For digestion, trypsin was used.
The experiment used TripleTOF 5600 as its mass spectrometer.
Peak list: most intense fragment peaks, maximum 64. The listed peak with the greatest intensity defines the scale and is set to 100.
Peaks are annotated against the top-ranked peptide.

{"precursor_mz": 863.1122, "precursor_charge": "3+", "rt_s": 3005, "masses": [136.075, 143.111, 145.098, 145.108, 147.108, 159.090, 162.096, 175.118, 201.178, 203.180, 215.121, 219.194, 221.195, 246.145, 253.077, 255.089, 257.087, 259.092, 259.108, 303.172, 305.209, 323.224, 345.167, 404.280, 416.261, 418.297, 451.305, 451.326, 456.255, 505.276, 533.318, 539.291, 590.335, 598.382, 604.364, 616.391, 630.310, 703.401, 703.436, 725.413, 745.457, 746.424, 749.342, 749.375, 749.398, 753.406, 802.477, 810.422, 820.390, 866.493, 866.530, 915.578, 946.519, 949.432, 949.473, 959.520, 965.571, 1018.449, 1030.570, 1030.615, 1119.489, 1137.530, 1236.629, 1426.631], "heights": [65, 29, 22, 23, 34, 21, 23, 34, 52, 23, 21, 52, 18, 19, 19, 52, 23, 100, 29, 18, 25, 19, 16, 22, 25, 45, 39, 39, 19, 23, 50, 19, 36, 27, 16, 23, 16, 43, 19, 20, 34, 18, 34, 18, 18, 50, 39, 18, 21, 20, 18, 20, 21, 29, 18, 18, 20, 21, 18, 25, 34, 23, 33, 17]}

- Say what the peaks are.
  175.12 -> y1 +R, 303.17 -> y2 +Q, 416.26 -> y3 +I, 703.40 -> y6 +SSI, 802.48 -> y7 +V, 915.58 -> y8 +L, 1030.57 -> y9 +D, 749.38 -> b4, 820.39 -> b5 +A, 949.43 -> b6 +E, 1137.53 -> b8 +ST, 1018.45 -> b7-18, 1119.49 -> b8-18, 1426.63 -> b11-18, 136.08 -> immonium Y, 305.21 -> whole tag

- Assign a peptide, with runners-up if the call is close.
  1. (+304.21)-AEEDAESTYGSIDLVSSIIQR [0.99]

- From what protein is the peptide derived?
  Sigma 54 modulation/S30EA ribosomal protein C-terminal domain-containing protein (Ahy_A10g048942, A0A445B6D1), residues 147 to 167; the same sequence is also encoded elsewhere (other genes: 1).

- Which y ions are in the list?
  y1, y2, y3, y6, y7, y8 and y9.

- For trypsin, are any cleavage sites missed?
  Count: 0.